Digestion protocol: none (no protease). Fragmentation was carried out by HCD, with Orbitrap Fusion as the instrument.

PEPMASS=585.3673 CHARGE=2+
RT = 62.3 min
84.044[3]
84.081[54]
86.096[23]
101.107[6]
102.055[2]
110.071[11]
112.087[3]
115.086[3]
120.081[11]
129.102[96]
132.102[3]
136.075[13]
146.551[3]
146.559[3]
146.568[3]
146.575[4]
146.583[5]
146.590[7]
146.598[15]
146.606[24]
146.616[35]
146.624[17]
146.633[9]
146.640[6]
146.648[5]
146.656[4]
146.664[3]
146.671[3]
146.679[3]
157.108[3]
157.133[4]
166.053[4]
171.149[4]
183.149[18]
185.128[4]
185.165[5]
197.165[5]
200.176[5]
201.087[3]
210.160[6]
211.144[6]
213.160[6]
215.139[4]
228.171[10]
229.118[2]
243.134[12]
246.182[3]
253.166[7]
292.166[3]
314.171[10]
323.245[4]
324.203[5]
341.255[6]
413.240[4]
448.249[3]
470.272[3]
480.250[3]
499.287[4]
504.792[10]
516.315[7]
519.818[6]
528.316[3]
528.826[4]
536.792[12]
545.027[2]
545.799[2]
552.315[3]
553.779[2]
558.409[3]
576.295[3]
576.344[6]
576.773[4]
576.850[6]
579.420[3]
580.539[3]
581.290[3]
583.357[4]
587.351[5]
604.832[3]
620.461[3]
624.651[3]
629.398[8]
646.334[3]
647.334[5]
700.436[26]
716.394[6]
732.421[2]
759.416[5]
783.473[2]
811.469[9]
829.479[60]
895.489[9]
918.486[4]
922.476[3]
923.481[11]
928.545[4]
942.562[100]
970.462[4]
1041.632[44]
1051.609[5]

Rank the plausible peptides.
KVIEAIRVEL (confidence 99%)

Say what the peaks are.
132.102 → y1
516.315 → y4
629.398 → y5
700.436 → y6
829.479 → y7
942.562 → y8
1041.632 → y9
228.171 → b2
341.255 → b3
519.818 → b9++
243.134 → y2-H2O
499.287 → y4-NH3
811.469 → y7-H2O
210.160 → b2-H2O
211.144 → b2-NH3
323.245 → b3-H2O
101.107 → a1
200.176 → a2
576.850 → precursor-NH3++
314.171 → int IEA
413.240 → int VIEA
470.272 → int EAIR
84.044 → imm(E-H2O)
84.081 → imm(K-NH3)
86.096 → imm(L/I)
102.055 → imm(E)
112.087 → imm(R-NH3)